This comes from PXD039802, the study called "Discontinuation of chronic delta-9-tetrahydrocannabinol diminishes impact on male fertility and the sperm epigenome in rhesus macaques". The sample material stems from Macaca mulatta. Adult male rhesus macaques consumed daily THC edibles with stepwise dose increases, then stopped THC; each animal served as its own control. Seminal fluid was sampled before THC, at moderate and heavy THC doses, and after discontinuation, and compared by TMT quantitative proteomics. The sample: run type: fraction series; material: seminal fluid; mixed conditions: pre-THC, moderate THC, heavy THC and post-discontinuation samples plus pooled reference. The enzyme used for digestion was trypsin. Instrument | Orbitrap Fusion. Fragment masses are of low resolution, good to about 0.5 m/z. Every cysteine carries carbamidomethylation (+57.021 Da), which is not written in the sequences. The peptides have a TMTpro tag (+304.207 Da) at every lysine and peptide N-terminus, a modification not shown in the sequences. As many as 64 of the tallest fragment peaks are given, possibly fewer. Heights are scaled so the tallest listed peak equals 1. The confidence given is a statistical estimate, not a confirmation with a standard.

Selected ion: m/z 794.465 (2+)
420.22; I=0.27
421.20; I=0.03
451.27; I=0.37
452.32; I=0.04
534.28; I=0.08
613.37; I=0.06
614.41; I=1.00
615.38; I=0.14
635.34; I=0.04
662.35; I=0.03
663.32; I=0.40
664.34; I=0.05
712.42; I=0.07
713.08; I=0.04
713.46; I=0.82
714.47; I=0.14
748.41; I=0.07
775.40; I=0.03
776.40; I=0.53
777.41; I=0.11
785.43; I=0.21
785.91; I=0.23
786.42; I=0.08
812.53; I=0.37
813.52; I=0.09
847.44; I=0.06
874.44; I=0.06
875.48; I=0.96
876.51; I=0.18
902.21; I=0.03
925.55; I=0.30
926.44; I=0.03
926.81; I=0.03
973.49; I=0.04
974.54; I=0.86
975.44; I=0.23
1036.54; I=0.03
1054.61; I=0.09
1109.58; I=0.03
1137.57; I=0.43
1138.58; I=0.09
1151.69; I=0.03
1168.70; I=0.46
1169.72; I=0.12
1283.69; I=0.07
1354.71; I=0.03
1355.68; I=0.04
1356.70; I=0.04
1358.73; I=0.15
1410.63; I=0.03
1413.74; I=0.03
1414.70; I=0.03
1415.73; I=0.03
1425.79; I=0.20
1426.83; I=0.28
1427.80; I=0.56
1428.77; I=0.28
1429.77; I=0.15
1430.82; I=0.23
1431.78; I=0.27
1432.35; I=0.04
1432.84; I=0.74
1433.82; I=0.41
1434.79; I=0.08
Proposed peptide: DNELVVYK (0.99)
Molecular formula: C60[13C]14H120N12[15N]4O21 | Theoretical neutral mass: 1586.9165 Da | Backbone bonds with an ion: 7 of 7 | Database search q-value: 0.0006 | Taxon: Macaca mulatta | Observed mass: 1586.915 Da | Order taken from the database: none
Marked peaks: b1+ (420.22); b1+ iso1 (421.20); y1+ (451.27); y1+ iso1 (452.32); b2+ (534.28); y2+ (614.41); y2+ iso1 (615.38); a3+ (635.34); b3+ (663.32); b3+ iso1 (664.34); y3+ (713.46); y3+ iso1 (714.47); a4+ (748.41); b4+ (776.40); b4+ iso1 (777.41); prec-H2O++ (785.43); y4+ (812.53); y4+ iso1 (813.52); a5+ (847.44); b5+ (875.48); b5+ iso1 (876.51); y5+ (925.55); y5+ iso1 (926.44); b6+ (974.54); b6+ iso1 (975.44); y6-H2O+ (1036.54); y6+ (1054.61); a7+ (1109.58); b7+ (1137.57); b7+ iso1 (1138.58); y7-NH3+ (1151.69); y7+ (1168.70); y7+ iso1 (1169.72)